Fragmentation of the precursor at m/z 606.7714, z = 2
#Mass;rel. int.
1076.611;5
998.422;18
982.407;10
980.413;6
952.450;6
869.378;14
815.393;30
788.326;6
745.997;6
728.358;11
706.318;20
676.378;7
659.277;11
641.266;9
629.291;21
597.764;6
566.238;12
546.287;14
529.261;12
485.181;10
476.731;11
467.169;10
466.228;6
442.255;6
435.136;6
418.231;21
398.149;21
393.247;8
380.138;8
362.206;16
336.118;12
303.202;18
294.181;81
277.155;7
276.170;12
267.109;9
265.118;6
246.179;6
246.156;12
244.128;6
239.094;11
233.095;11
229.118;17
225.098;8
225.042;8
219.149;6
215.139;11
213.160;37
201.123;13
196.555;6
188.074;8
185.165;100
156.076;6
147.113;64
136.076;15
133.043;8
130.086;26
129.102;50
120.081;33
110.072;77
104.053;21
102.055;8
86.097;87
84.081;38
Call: MEHSVYGDFK - near certain, 99%
Chemical formula: C54H77N13O17S | Backbone bonds with an ion: 7 of 9 | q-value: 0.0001 | Taxon: Sparus aurata | Residues whose order the peaks leave open: M1-E2, G7-D8
Explained peaks:
- 84.081: Imm-K-NH3
- 102.055: Imm-E
- 104.053: Imm-M
- 110.072: Imm-H
- 120.081: Imm-F
- 129.102: y1-H2O+
- 130.086: y1-NH3+
- 136.076: Imm-Y
- 147.113: y1+
- 225.098: int(HS)
- 233.095: a2+
- 267.109: int(EH)
- 276.170: y2-H2O+
- 277.155: y2-NH3+
- 294.181: y2+
- 336.118: int(YGD)
- 380.138: b3-H2O+
- 398.149: b3+
- 466.228: y4+
- 467.169: b4-H2O+
- 476.731: y8++
- 485.181: b4+
- 566.238: b5-H2O+
- 597.764: parent-H2O++
- 629.291: y5+
- 728.358: y6+
- 815.393: y7+
- 952.450: y8+

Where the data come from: The sample analysed here came from Sparus aurata. Conditions of this sample: material: liver; trial: net handling; time: 45 days. Proteolysis was carried out with trypsin. Spectrometer: Q Exactive.